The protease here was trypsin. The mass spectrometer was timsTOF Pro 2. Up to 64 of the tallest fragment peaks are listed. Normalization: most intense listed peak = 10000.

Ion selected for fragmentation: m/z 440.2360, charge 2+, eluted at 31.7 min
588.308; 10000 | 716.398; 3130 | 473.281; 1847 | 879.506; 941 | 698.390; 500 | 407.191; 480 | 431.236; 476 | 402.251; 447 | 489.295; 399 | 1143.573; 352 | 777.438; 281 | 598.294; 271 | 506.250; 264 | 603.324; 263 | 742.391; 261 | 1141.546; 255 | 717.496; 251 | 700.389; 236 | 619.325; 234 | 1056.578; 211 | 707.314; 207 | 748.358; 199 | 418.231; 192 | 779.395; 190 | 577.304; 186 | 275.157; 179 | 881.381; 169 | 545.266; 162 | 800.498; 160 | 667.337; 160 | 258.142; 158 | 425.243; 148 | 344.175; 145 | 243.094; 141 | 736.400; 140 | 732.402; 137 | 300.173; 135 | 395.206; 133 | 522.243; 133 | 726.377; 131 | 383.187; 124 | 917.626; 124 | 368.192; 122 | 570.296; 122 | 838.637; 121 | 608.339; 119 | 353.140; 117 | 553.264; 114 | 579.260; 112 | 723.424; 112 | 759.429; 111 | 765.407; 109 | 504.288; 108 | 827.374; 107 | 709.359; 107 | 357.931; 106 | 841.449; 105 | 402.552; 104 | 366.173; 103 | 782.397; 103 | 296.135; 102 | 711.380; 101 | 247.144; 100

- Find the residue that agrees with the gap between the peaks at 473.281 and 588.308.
  That is a gap of 115.027, so it matches aspartate (D) (residue mass 115.027).

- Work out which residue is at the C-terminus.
  That is arginine (R).

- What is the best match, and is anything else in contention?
  1. YKDAINR (very strong)

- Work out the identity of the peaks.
  y4 473.281
y5 588.308
y6 716.398
b3 407.191
y5-H2O 570.296
y6-H2O 698.390
b6-H2O 2+ 344.175

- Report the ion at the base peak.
  The ion y5 gives the peak at m/z 588.308; it corresponds to the last 5 residues (DAINR), charge 1+.

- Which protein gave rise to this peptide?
  Desmoplakin (DSP, P15924), residues 2785 to 2791.

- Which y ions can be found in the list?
  y4, y5 and y6.